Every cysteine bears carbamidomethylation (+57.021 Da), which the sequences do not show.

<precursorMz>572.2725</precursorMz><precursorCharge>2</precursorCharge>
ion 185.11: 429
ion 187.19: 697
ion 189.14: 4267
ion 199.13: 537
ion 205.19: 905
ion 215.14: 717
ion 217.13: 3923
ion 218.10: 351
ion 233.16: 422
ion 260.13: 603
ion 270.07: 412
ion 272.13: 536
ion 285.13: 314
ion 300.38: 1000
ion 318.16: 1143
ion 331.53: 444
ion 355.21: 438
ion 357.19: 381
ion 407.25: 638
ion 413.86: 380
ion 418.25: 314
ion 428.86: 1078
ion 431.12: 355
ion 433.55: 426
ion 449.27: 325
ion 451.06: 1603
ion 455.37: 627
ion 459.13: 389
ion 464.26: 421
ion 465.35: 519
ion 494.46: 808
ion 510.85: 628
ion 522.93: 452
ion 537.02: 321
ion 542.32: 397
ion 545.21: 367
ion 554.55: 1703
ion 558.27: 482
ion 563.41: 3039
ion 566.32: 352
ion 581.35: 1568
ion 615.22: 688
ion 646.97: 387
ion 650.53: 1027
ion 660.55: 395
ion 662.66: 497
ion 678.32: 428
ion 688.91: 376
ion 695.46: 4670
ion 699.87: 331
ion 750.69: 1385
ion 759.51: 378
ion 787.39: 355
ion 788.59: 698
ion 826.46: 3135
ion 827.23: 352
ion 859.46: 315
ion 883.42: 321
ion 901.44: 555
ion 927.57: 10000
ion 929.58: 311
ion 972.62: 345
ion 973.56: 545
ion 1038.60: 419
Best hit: SETMNSSFLK, 99%
Chemical formula: C48H78N12O18S
Explained intensity: 61%
Cleavages seen: 7 of 9
Source protein: Condensin complex subunit 2 (Ncaph, Q8C156)
Order not fixed by the main ion series: S1-E2, L9-K10
Marked peaks: 927.57 (y8), 695.46 (y6), 189.14 (a2), 217.13 (b2), 826.46 (y7), 563.41 (precursor-H2O^2), 581.35 (y5), 318.16 (b3), 650.53 (b6), 300.38 (b3-H2O), 494.46 (y4), 407.25 (y3), 260.13 (y2), 199.13 (b2-H2O), 678.32 (y6-NH3), 1038.60 (y9-H2O), 545.21 (b5-H2O), 431.12 (b4-H2O), 449.27 (b4)

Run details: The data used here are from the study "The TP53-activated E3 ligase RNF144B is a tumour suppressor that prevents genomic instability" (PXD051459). Organism(s): Mus musculus. Conditions of this sample: material: oncogene-expressing (E1A, HRas G12V) mouse embryonic fibroblasts; genotype: Rnf144b knockdown (shRNA); medium: DMEM with 10% FBS. Protease: trypsin. MS/MS on Orbitrap Eclipse, fragmentation by HCD. Fragment tolerance: 0.5 m/z.